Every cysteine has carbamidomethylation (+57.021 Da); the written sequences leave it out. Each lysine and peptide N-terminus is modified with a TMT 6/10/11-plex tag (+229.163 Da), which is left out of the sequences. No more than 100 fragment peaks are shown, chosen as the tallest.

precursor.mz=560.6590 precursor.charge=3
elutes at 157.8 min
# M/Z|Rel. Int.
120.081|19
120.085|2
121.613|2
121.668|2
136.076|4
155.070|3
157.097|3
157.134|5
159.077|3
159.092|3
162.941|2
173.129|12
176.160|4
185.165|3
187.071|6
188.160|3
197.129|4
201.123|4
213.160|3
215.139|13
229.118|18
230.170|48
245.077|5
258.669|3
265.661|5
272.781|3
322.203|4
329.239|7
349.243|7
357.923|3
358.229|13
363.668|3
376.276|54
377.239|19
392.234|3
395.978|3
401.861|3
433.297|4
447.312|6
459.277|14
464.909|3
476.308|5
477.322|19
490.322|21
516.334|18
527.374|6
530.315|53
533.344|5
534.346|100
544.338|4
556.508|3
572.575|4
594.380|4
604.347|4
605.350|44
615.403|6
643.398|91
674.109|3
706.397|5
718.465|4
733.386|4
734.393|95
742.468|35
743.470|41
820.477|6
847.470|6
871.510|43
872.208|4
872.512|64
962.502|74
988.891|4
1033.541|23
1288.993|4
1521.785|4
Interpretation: FIDELDAIGTK (65%); or FIDEIDAIGTK (35%)
These differ only by I and L, which have the same mass.
Neutral mass: 1678.955 Da
Peak assignments under the best match:
* 376.276 = y(1)
* 477.322 = y(2)
* 534.346 = y(3)
* 718.465 = y(5)
* 377.239 = b(1)
* 490.322 = b(2)
* 605.350 = b(3)
* 734.393 = b(4)
* 847.470 = b(5)
* 962.502 = b(6)
* 1033.541 = b(7)
* 516.334 = y(3)-H2O
* 258.669 = y(3)-H2O(2+)
* 349.243 = a(1)
* 706.397 = a(4)
* 159.077 = internal GT
* 187.071 = internal DA
* 201.123 = internal ID-CO
* 229.118 = internal ID
* 245.077 = internal DE
* 120.081 = imm(F)
* 230.170 = tag ion

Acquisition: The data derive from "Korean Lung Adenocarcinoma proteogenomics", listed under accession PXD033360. Material from Homo sapiens was analysed. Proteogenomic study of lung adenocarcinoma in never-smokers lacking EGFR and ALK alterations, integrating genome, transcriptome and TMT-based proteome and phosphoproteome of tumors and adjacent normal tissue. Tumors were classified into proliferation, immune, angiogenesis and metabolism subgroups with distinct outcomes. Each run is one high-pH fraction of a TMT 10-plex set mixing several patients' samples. Proteins were cut into peptides with trypsin. The instrument in this experiment was Q Exactive; ions were fragmented by HCD.